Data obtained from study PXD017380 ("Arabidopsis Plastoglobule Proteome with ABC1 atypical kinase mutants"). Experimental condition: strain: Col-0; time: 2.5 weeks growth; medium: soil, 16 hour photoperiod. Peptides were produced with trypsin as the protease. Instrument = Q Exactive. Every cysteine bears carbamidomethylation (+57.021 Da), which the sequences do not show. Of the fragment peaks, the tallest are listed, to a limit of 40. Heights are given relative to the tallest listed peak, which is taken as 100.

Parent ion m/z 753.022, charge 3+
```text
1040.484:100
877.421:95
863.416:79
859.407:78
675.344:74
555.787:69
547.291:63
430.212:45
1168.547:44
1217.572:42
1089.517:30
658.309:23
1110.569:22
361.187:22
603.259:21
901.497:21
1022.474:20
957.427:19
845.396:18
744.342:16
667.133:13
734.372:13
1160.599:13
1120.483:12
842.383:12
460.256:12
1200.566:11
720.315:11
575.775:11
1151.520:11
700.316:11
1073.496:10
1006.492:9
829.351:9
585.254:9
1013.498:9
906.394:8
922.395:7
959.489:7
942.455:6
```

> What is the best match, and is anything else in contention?
FITKDEEPEQYW[Oxidation]QSVGER
Probability: 90%

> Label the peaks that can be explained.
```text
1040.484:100 y_8
877.421:95 y_7
863.416:79 b_7
859.407:78 y_7-H2O
675.344:74 y_6
555.787:69 ?
547.291:63 y_5
430.212:45 y_7-H2O++
1168.547:44 y_9
1217.572:42 b_10
1089.517:30 b_9
658.309:23 y_6-NH3
1110.569:22 ?
361.187:22 y_3
603.259:21 ?
901.497:21 ?
1022.474:20 y_8-H2O
957.427:19 ?
845.396:18 b_7-H2O
744.342:16 ?
667.133:13 ?
734.372:13 b_6
1160.599:13 ?
1120.483:12 ?
842.383:12 ?
460.256:12 y_4
1200.566:11 b_10-NH3
720.315:11 ?
575.775:11 y_9-H2O++
1151.520:11 y_9-NH3
700.316:11 ?
1073.496:10 ?
1006.492:9 ?
829.351:9 ?
585.254:9 ?
1013.498:9 ?
906.394:8 ?
922.395:7 ?
959.489:7 ?
942.455:6 b_8-H2O
```

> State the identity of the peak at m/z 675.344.
The identity of the m/z 675.344 peak is y_6: the last 6 residues (QSVGER), charge 1+.